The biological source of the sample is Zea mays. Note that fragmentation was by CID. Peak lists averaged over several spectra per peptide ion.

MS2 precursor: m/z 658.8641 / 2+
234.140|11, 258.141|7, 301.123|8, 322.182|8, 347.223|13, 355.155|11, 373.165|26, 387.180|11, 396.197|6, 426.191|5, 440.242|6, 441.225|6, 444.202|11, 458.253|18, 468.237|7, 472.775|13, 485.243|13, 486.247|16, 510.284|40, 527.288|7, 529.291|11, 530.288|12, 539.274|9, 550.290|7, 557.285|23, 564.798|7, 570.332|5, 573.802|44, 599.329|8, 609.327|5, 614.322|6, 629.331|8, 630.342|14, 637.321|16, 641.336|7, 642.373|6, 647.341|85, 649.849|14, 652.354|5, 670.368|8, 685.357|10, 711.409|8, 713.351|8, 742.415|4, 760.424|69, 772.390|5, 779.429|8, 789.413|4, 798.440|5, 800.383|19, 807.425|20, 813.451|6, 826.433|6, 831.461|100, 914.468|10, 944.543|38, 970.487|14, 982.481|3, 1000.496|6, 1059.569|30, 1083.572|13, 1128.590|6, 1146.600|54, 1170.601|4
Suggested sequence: GLSDLAIHYLSK
Probability: 99%
Next best: -
Chemical formula: C60H97N15O18
Assignments: y(2) 234.140; y(3) 347.223; y(4) 510.284; y(5) 647.341; y(6) 760.424; y(7) 831.461; y(8) 944.543; y(8)(2+) 472.775; y(9) 1059.569; y(9)(2+) 530.288; y(10) 1146.600; y(10)(2+) 573.802; y(11)(2+) 630.342; b(3) 258.141; b(4) 373.165; b(5) 486.247; b(6) 557.285; b(7) 670.368; b(8) 807.425; b(9) 970.487; b(10) 1083.572; b(11) 1170.601; y(5)-18 629.331; y(6)-18 742.415; y(7)-18 813.451; y(10)-18 1128.590; y(10)-18(2+) 564.798; b(4)-18 355.155; b(5)-18 468.237; b(6)-18 539.274; b(7)-18 652.354; b(8)-18 789.413; a(5) 458.253; a(6) 529.291; a(7) 642.373; a(8) 779.429; precursor-18(2+) 649.849; HY internal 301.123; AIH internal 322.182; SDLA internal 387.180; AIHY internal 485.243; IHYL internal 527.288